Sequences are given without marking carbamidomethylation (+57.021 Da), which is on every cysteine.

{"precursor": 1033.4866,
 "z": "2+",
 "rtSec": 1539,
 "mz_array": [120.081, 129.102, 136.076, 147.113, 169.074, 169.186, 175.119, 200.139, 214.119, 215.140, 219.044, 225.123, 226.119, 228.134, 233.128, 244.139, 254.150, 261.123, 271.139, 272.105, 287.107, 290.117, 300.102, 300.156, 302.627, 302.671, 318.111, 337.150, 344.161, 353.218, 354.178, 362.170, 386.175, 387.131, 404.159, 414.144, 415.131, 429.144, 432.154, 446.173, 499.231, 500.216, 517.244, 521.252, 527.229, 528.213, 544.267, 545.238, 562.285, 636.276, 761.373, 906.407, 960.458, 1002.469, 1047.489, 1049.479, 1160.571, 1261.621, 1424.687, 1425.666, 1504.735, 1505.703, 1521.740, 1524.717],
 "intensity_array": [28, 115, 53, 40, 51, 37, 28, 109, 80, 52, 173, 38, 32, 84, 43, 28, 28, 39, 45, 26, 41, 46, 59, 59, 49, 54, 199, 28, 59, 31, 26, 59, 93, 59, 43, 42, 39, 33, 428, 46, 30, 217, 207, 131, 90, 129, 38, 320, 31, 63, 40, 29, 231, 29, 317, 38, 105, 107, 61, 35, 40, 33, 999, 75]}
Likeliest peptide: no confident match
Neutral mass: 2064.959 Da

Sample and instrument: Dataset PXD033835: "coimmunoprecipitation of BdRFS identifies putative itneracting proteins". Biological source: Brachypodium distachyon. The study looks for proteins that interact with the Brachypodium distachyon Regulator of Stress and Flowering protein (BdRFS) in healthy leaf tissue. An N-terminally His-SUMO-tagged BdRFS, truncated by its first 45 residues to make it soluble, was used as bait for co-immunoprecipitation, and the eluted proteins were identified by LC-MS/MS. Conditions of this sample: material: leaf; health: healthy; extract: co-immunoprecipitation eluate, in-gel trypsin digest. The protein sample was treated with trypsin for digestion. The measurements used Q Exactive HF as the mass spectrometer and HCD for fragmentation.